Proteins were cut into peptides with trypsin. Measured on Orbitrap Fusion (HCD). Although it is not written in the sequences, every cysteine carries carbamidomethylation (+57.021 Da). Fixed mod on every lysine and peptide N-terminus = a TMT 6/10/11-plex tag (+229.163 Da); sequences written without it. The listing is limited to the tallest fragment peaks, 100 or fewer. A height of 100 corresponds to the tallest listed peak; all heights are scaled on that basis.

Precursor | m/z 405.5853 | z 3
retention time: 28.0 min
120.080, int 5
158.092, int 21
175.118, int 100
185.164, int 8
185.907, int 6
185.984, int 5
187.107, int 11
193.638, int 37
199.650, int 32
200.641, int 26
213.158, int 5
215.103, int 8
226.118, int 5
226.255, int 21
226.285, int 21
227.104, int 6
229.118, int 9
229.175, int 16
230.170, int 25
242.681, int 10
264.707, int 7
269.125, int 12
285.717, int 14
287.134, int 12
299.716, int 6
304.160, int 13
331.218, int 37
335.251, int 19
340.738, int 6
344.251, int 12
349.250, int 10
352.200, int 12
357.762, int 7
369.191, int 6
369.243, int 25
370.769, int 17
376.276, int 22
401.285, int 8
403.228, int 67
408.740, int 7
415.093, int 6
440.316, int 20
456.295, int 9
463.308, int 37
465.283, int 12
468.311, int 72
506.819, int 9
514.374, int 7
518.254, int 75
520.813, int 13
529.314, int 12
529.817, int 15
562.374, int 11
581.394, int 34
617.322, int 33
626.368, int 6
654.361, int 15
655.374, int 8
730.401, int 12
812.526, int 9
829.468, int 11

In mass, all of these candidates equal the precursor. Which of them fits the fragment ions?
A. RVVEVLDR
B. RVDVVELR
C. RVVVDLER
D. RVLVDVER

RVLVDVER, candidate D.

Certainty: 99%
Assignments: 158.092 is y1-NH3; 175.118 is y1; 185.164 is internal VL-CO; 187.107 is internal VD-CO; 193.638 is b1++; 213.158 is internal VL; 215.103 is internal VD; 229.118 is internal VE; 230.170 is cleaved tag; 287.134 is y2-NH3; 299.716 is b3++; 304.160 is y2; 340.738 is b4-NH3++; 349.250 is b4++; 403.228 is y3; 456.295 is b6++; 468.311 is b2-NH3; 518.254 is y4; 520.813 is b7++; 581.394 is b3-NH3; 617.322 is y5; 730.401 is y6; 829.468 is y7